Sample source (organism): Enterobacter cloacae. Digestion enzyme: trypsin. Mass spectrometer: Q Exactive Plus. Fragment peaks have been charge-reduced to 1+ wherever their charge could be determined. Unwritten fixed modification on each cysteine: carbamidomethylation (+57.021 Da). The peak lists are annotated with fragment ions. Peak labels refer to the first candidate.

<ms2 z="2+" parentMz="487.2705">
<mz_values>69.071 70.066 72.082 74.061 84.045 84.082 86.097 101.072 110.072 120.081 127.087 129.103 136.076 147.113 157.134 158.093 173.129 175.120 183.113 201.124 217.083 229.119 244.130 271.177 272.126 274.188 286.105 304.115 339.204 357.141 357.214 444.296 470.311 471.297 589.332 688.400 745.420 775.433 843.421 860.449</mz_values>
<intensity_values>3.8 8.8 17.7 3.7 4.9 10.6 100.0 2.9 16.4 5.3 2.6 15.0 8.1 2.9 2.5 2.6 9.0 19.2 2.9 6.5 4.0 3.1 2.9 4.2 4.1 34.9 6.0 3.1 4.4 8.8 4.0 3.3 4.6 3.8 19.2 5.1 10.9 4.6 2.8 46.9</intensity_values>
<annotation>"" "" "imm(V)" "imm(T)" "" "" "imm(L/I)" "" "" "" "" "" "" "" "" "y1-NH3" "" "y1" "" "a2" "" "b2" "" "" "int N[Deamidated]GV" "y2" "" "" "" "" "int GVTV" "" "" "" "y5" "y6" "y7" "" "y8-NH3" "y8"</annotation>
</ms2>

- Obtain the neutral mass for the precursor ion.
  Taking the proton mass 1.00728 off the m/z and then multiplying by 2 gives 972.526 Da.

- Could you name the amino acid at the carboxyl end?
  R (arginine).

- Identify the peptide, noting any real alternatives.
  IN[Deamidated]GVTVDVR, 99%

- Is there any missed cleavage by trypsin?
  No missed sites.

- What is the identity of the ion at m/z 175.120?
  Ion: y1. m/z: 175.120. Corresponds to the last residue (R), charge 1+.